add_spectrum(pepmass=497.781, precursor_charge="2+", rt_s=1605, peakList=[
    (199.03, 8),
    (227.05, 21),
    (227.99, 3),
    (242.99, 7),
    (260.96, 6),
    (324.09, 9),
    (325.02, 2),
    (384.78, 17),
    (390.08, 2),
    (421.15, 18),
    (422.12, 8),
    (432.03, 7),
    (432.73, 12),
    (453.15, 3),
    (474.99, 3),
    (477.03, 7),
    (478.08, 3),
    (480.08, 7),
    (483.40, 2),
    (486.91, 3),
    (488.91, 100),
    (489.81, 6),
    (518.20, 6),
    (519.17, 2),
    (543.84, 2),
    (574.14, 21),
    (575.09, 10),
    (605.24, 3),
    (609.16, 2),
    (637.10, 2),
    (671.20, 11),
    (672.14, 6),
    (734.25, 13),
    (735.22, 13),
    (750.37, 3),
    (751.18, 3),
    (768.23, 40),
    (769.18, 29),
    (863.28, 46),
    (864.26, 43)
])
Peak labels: 488.91 -> parent-H2O²⁺ | 768.23 -> y6 | 227.05 -> b2 | 574.14 -> y4 | 421.15 -> b4 | 384.78 -> y6²⁺ | 671.20 -> y5 | 575.09 -> y4+i | 324.09 -> b3 | 199.03 -> a2 | 672.14 -> y5+i | 750.37 -> y6-H2O
ID: EPPPRRSR [0.60]
Observed mass: 993.547 Da

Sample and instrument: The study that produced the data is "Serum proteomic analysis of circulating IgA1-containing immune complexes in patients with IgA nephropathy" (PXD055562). Sample organism: Homo sapiens. The proteins were cleaved with trypsin. Acquired on LTQ Orbitrap Velos. Low-resolution MS/MS; allow 0.5 m/z on fragment masses.